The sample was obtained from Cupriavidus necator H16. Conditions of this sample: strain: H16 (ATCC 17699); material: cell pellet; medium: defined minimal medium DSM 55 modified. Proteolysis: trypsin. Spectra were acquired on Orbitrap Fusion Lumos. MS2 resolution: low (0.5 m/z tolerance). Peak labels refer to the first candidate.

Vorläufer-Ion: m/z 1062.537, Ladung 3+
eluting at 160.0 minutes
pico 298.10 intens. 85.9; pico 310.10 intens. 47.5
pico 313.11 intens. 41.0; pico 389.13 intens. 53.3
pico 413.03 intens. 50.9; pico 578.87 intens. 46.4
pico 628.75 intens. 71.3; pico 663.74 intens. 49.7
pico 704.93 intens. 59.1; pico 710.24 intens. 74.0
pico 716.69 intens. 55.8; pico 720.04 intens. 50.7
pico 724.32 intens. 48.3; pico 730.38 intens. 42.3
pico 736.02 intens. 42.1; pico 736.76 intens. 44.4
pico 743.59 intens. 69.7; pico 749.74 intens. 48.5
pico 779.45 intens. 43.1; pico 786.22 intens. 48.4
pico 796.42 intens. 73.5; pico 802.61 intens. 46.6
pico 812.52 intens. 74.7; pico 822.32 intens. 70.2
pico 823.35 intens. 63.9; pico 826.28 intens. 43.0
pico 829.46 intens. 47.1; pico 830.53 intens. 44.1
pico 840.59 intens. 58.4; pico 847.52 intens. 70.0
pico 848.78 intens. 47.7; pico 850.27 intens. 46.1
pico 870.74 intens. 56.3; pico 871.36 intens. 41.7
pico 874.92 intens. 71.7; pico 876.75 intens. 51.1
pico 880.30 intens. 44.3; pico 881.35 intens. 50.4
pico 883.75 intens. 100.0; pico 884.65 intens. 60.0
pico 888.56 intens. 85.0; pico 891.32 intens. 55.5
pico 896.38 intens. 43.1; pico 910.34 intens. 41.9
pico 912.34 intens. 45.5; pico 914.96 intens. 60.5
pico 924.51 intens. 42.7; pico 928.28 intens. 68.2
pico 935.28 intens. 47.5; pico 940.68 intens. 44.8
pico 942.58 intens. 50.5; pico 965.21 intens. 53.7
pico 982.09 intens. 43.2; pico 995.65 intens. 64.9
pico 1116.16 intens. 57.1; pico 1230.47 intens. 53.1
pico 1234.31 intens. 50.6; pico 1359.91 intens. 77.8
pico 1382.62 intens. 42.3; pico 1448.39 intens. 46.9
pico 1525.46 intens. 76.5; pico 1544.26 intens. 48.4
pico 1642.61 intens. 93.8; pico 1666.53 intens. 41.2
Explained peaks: none made
Match: no reliable match
Neutral mass: 3184.589 Da